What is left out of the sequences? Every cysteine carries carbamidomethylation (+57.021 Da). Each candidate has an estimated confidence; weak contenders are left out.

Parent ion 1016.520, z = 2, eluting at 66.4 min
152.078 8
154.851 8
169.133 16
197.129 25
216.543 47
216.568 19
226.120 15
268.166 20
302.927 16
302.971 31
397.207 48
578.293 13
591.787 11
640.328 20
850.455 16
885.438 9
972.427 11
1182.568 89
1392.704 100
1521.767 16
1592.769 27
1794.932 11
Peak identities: 1392.704 y12, 1182.568 y10, 397.207 int. PVAE, 1592.769 y14, 197.129 int. PV, 640.328 b6, 268.166 int. PVA, 1521.767 y13, 169.133 int. PV-CO, 850.455 b8, 226.120 b2-H2O, 578.293 y5, 972.427 y8, 591.787 y10 2+
Leading candidate: DKPVAEPIPICSFCLGTK (90%)
PTMs: only the fixed ones
Theoretical neutral mass: 2031.0169 Da
Matched intensity: 74%
Backbone bonds with an ion: 6 of 17
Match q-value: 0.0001
Organism: Homo sapiens
Precursor neutral mass: 2031.025 Da
Order taken from the database: D1-V4, P7-I8, P9-I10, C11-F13, C14-K18

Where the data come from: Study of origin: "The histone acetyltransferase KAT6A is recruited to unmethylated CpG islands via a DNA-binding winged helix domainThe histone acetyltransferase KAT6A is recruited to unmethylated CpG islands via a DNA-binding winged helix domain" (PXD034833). The sample was taken from Homo sapiens. Sample conditions: strain: HEK293; material: cells; extract: FLAG immunoprecipitation. The proteins had been digested by trypsin. Instrument: Q Exactive HF, HCD.